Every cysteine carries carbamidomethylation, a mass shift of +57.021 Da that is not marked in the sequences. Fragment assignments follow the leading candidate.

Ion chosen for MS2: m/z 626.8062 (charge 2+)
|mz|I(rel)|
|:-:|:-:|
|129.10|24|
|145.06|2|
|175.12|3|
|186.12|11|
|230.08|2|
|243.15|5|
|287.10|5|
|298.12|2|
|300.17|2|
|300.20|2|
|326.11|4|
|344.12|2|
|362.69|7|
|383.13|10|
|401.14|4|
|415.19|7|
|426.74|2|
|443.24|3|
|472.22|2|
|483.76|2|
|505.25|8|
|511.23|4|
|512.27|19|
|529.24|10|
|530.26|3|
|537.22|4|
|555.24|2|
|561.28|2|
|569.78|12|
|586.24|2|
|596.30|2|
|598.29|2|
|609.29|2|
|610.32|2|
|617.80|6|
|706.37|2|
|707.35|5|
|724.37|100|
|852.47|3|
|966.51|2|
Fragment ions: 175.12: y1 +R; 443.24: y4 +GPN; 724.37: y7 +PPS; 362.69: y7^2+; 852.47: y8 +K; 426.74: y8^2+; 966.51: y10 +GG; 483.76: y10^2+; 512.27: y11^2+ +G; 569.78: y12^2+ +N[Deamidated]; 598.29: y13^2+ +G; 230.08: b3 +GGN[Deamidated]; 287.10: b4 +G; 344.12: b5 +G; 401.14: b6 +G; 529.24: b7 +K; 706.37: y7-18; 707.35: y7-17; 561.28: y12-17^2+; 326.11: b5-18; 383.13: b6-18; 511.23: b7-18; 617.80: precursor-18^2+; 145.06: SG internal; 186.12: GK internal; 243.15: GGK internal; 300.17: GGGK internal
Sequence: GGN[Deamidated]GGGKPPSGPNR
Estimated confidence: high
Mass error: +1.8 ppm; Share of listed intensity explained: 79%; Backbone bonds with an ion: 9 of 13; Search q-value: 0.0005; From protein: Cohesin subunit SA-2 (STAG2, Q8N3U4)

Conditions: Organism: Homo sapiens. The protease used was trypsin. Fragment spectra were generated by HCD and measured on Q Exactive HF.